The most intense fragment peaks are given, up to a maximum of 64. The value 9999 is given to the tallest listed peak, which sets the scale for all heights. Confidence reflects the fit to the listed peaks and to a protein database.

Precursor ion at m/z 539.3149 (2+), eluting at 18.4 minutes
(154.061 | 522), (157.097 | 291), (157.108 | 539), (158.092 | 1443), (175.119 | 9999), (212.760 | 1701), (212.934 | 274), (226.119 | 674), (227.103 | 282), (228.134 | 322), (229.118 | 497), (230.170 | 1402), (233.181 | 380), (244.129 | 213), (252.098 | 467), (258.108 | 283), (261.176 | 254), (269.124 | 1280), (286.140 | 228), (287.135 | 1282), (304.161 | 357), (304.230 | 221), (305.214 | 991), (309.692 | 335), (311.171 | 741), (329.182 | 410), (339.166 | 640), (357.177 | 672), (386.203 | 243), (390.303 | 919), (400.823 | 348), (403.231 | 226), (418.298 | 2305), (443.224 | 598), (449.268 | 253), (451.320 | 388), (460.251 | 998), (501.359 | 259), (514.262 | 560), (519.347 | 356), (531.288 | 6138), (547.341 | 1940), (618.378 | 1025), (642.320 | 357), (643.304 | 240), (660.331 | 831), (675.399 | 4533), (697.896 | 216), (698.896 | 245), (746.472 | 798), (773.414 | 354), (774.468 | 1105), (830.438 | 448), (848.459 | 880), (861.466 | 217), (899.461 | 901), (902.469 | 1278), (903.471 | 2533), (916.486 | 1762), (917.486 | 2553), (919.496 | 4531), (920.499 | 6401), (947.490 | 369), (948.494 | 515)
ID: (tmtpro)-LEAGVER
Confidence: 99%
Could also be: none
Mods: a TMTpro tag on the N-terminus
Formula: C40[13C]7H81N11[15N]2O15
Matched intensity: 54%
Cleavages seen: 6 of 6
Observed mass: 1076.615 Da
Ions assigned: 157.097: GV internal, 157.108: y1-H2O, 158.092: y1-NH3, 175.119: y1, 228.134: AGV internal, 229.118: VE internal, 258.108: EAG internal, 286.140: GVE internal, 287.135: y2-NH3, 304.161: y2, 305.214: whole tag, 357.177: EAGV internal, 386.203: y3-NH3, 390.303: a1, 403.231: y3, 418.298: b1, 443.224: y4-NH3, 460.251: y4, 514.262: y5-NH3, 519.347: a2, 531.288: y5, 547.341: b2, 618.378: b3, 642.320: y6-H2O, 643.304: y6-NH3, 660.331: y6, 675.399: b4, 746.472: a5, 774.468: b5

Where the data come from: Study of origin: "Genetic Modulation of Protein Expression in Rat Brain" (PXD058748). The material is from Rattus norvegicus. Sample details: material: whole brain. Digestion of the proteins employed trypsin. The instrument in this experiment was Orbitrap Fusion; ions were fragmented by HCD.